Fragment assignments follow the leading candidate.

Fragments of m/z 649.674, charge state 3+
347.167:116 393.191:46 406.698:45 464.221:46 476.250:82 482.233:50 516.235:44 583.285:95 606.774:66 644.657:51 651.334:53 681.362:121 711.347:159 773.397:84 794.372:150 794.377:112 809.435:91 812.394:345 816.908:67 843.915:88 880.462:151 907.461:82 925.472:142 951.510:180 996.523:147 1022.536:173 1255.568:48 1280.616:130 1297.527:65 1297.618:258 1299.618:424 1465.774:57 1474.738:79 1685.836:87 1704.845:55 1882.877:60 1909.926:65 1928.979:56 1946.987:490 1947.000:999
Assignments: 681.362 = y7, 809.435 = y8, 880.462 = y9, 951.510 = y10, 476.250 = y10^2, 1022.536 = y11, 1465.774 = y15, 482.233 = b6, 583.285 = b7, 711.347 = b8, 812.394 = b9, 925.472 = b10, 996.523 = b11, 1474.738 = b16, 773.397 = b17^2, 816.908 = b18^2, 393.191 = b5-H2O, 464.221 = b6-H2O, 794.377 = b9-H2O, 907.461 = b10-H2O, 1685.836 = b19-H2O, 843.915 = b19-NH3^2, 1947.000 = precursor
Matches:
1. QAAAS(-h2o)ATQTIAAAQHAASAPK (confidence 80%)
2. another sequence or form (confidence 20%)
Neutral mass: 1946.000 Da

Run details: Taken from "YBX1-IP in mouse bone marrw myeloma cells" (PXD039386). The sample was taken from Mus musculus. Sample details: material: bone marrow myeloma cells; treatment: immunoprecipitation with anti-YBX1 antibody; extract: YBX1 immunoprecipitate, in-gel trypsin digest. Digestion protease: trypsin. Setup: Q Exactive HF, CID.